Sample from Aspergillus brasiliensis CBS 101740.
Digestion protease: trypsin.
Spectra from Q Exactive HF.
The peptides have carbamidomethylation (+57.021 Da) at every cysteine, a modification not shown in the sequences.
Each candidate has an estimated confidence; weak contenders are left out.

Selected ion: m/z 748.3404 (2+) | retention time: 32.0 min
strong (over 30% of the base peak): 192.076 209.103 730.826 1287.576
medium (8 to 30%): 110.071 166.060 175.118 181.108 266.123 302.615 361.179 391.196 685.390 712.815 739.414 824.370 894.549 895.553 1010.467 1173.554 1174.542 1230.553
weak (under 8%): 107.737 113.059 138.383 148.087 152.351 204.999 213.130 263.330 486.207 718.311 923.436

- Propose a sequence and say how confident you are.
  AHGGYSVFCGVGER
Conf.: 99%

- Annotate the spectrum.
  110.071 Imm-H, 175.118 y1, 181.108 a2, 209.103 b2, 266.123 b3, 361.179 y3, 486.207 b5, 712.815 y13 2+, 824.370 y7, 923.436 y8, 1010.467 y9, 1230.553 y11, 1287.576 y12